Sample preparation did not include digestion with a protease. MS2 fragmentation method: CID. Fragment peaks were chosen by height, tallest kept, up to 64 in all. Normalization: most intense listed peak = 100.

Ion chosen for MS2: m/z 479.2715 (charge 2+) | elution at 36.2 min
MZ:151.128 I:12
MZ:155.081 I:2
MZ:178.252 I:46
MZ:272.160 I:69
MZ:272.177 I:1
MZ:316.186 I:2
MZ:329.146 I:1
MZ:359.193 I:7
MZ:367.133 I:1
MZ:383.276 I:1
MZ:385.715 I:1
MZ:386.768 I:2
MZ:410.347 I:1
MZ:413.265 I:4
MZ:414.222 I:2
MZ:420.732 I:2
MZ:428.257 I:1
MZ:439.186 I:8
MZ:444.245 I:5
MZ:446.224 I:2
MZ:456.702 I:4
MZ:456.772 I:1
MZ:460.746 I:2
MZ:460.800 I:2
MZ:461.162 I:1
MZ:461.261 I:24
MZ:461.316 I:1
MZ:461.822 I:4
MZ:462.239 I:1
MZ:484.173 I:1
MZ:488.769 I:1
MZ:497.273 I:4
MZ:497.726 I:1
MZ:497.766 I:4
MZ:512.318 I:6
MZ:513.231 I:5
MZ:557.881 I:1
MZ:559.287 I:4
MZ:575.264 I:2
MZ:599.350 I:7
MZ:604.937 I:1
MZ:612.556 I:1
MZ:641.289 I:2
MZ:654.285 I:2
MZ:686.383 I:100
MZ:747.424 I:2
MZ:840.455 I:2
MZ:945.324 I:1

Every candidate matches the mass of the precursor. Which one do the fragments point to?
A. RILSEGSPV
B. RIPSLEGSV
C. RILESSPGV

C, peptide RILESSPGV. How many b and y ions does each candidate match? 6 for A, 2 for B and 10 for C.

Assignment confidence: confident, 99%
Fragment assignments:
  155.081 int PG
  272.160 y3
  329.146 int SSPG
  359.193 y4
  383.276 b3
  420.732 b8^2+
  446.224 y5
  512.318 b4
  575.264 y6
  599.350 b5
  686.383 b6
  840.455 b8